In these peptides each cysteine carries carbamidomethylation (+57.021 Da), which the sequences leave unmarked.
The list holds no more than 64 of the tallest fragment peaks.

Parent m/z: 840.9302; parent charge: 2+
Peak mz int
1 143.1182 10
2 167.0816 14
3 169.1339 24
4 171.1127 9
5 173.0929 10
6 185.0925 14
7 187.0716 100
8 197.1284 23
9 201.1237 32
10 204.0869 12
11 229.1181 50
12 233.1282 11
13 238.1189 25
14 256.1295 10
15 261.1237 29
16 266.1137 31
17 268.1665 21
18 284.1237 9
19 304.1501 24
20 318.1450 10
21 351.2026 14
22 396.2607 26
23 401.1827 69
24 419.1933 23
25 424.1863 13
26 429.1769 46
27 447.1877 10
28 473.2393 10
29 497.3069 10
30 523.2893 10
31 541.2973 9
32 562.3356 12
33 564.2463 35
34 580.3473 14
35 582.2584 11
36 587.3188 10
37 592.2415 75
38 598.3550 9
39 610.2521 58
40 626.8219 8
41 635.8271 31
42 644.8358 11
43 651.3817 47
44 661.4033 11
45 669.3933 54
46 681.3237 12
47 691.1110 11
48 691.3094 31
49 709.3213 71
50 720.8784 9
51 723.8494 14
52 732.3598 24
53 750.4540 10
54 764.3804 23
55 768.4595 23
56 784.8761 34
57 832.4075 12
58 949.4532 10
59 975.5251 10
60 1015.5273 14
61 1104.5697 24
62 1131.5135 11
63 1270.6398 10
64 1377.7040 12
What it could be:
1) EGPYYVKPVATTAVEG (very likely, 90%)
PTMs: none
Chemical formula: C77H117N17O25
Theoretical neutral mass: 1679.8407 Da
Precursor error: +3.1 ppm
Bond coverage: 7 of 15
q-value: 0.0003
Order taken from the database: E1-G2, K7-A10, T11-A13, V14-G16
Interpreted peaks: 304.1501 y3; 187.0716 b2; 284.1237 b3; 447.1877 b4; 610.2521 b5; 709.3213 b6; 1104.5697 b10; 1377.7040 b13; 266.1137 b3-H2O; 429.1769 b4-H2O; 592.2415 b5-H2O; 691.3094 b6-H2O; 1015.5273 b9-H2O; 644.8358 b12-H2O++; 256.1295 a3; 419.1933 a4; 582.2584 a5; 681.3237 a6; 832.4075 parent-NH3++; 268.1665 internal-PVA; 318.1450 internal-GPY; 396.2607 internal-KPVA; 424.1863 internal-PYY; 541.2973 internal-PVATTA

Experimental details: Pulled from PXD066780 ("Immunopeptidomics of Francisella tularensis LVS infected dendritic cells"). Protease treatment was omitted before the peptides were measured. The instrument in this experiment was Q Exactive.